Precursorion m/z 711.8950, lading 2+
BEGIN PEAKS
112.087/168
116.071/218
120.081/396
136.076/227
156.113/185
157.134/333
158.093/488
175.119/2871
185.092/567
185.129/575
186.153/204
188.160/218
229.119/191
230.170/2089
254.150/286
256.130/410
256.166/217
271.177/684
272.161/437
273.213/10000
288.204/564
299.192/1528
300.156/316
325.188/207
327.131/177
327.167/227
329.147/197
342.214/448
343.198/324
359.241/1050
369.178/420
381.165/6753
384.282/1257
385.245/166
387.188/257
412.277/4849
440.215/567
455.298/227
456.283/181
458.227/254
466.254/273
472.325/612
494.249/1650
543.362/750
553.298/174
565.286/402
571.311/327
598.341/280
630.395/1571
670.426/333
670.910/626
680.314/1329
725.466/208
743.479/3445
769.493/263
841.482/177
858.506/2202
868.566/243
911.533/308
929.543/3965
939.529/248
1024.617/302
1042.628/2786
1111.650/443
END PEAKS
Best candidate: (tmt)-C(triox)IADLSALALR
P(correct): 90%
Molecular formula: C57[13C]4H108N15[15N]O20S; Theoretical neutral mass: 1421.7751 Da; Mass error: +0.2 ppm; Bonds covered: 10 of 10; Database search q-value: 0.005; Precursor neutral mass: 1421.775 Da
Fragment annotation: y(1) at 175.119, y(2) at 288.204, y(3) at 359.241, y(4) at 472.325, y(5) at 543.362, y(6) at 630.395, y(7) at 743.479, y(8) at 858.506, y(9) at 929.543, y(10) at 1042.628, b(1) at 381.165, b(2) at 494.249, b(3) at 565.286, b(4) at 680.314, y(1)-NH3 at 158.093, y(2)-NH3 at 271.177, y(3)-NH3 at 342.214, y(4)-NH3 at 455.298, y(7)-H2O at 725.466, y(8)-NH3 at 841.482, y(9)-H2O at 911.533, y(10)-H2O at 1024.617, a(2) at 466.254, int IA-CO at 157.134, int IA at 185.129, int DL at 229.119, int LSA-H2O at 254.150, int ALA at 256.166, int LSA at 272.161, int IAD at 300.156, int SALA at 343.198, int LSAL at 385.245, int ADLS at 387.188, R-NH3 immonium at 112.087, tag ion at 230.170

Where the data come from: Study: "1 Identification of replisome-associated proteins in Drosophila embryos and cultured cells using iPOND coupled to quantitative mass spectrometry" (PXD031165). organism=Drosophila melanogaster. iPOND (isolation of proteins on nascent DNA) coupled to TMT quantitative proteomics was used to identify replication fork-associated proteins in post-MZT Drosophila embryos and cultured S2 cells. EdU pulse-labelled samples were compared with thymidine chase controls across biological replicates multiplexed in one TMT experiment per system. Sample conditions: extract: iPOND streptavidin pull-down of EdU-labelled nascent chromatin; multiplexed conditions: EdU pulse and thymidine chase replicates. Peptides were produced with trypsin as the protease. Acquired with HCD fragmentation.